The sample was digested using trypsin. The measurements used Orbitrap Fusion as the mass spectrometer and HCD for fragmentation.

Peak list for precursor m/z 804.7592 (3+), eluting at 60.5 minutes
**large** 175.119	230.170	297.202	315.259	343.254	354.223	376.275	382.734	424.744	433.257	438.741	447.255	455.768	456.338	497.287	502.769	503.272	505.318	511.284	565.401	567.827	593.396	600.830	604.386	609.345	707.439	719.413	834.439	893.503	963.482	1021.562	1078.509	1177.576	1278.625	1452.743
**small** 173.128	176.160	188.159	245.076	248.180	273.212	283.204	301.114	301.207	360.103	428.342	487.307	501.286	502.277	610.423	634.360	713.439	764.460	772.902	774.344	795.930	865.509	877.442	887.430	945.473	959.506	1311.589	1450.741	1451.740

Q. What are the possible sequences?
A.
1. (+229.16)-LLHNGEQLTVDEDDVEK(+229.16), 99%

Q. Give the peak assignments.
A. 230.170 -> whole tag, 245.076 -> int(DE), 297.202 -> b3++, 301.114 -> int(NGE), 315.259 -> a1, 343.254 -> b1, 354.223 -> b4++, 360.103 -> int(DED), 376.275 -> y1, 382.734 -> b5++, 428.342 -> a2, 438.741 -> b6-NH3++, 447.255 -> b6++, 456.338 -> b2, 487.307 -> y2-H2O, 502.277 -> b7-H2O++, 502.769 -> b7-NH3++, 503.272 -> b7-NH3++ M+1, 505.318 -> y2, 511.284 -> b7++, 565.401 -> a3, 567.827 -> b8++, 593.396 -> b3, 604.386 -> y3, 609.345 -> b9-H2O++, 707.439 -> b4, 719.413 -> y4, 764.460 -> b5, 834.439 -> y5, 865.509 -> a6, 893.503 -> b6, 945.473 -> y6-H2O, 963.482 -> y6, 1021.562 -> b7, 1078.509 -> y7, 1177.576 -> y8, 1278.625 -> y9

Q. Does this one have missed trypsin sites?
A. Missed sites: 0.

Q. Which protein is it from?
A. Myosin heavy chain-like, isoform B (Mhcl, Q8INC3), residues 538 to 554 (shared; other genes: 1).

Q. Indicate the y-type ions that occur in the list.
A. y1, y2, y3, y4, y5, y6, y7, y8 and y9.

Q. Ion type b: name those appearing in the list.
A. b1, b2, b3, b4, b5, b6, b7 and b8.